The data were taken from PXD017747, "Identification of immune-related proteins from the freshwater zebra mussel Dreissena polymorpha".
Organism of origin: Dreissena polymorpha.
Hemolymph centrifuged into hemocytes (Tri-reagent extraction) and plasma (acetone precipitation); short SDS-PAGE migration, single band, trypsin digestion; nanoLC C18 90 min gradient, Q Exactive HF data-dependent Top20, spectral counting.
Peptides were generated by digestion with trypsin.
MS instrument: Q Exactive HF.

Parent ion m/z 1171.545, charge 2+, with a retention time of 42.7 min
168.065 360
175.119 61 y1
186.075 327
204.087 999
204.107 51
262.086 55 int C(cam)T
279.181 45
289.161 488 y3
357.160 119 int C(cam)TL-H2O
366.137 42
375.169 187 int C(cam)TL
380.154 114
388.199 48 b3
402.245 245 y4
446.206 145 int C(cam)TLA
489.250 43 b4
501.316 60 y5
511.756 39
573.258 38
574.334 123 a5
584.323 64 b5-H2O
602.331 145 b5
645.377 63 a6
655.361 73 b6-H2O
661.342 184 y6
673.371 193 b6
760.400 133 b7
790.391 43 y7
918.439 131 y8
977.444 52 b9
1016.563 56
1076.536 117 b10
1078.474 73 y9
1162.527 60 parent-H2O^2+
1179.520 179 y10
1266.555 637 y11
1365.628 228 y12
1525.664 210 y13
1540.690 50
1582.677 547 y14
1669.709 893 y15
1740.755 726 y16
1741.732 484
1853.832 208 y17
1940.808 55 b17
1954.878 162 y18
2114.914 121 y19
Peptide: KVC(cam)TLASGC(cam)VSTC(cam)QEC(cam)VIGGR - 0.99
Modified residues: carbamidomethylation on C3, carbamidomethylation on C9, carbamidomethylation on C13 and carbamidomethylation on C16 | Calculated monoisotopic mass: 2341.0647 Da | Backbone bonds with an ion: 18 of 20 | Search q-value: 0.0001 | Protein: Uncharacterized protein (DPMN_031324, A0A9D4RH80) | Location: 1399-1419 | Measured neutral mass: 2341.075 Da | Residues the ladder does not order: K1-V2